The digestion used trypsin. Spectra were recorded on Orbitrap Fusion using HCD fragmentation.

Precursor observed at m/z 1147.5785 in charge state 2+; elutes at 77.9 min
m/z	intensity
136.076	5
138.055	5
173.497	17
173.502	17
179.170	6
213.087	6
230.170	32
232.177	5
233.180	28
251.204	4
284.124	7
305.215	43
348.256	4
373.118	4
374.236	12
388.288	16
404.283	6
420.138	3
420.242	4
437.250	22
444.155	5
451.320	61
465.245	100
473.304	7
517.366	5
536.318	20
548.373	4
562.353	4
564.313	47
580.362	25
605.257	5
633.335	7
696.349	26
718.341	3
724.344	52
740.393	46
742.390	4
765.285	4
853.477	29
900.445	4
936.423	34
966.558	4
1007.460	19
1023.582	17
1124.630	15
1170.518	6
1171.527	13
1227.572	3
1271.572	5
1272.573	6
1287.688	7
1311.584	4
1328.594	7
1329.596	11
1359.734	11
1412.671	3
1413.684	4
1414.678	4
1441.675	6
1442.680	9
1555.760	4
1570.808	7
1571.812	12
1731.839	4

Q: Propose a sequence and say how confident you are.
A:
#1 (tmtpro)-C(cam)VC(cam)PDAYTGILC(cam)EK(tmtpro) | 0.99

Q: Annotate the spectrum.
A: 136.076 immonium Y | 213.087 PD internal | 284.124 PDA internal | 305.215 whole tag | 373.118 C(cam)PD internal | 437.250 a1 | 444.155 C(cam)PDA internal | 451.320 y1 | 465.245 b1 | 536.318 a2 | 562.353 y2-H2O | 564.313 b2 | 580.362 y2 | 605.257 PDAYTG internal | 696.349 a3 | 724.344 b3 | 740.393 y3 | 853.477 y4 | 936.423 b5 | 966.558 y5 | 1007.460 b6 | 1023.582 y6 | 1124.630 y7 | 1170.518 b7 | 1271.572 b8 | 1272.573 b8+i | 1287.688 y8 | 1328.594 b9 | 1329.596 b9+i | 1413.684 a10 | 1414.678 a10+i | 1441.675 b10 | 1442.680 b10+i | 1570.808 y11 | 1571.812 y11+i

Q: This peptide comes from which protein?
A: Netrin-G1 (Ntng1, A6HV45), residues 486 to 499.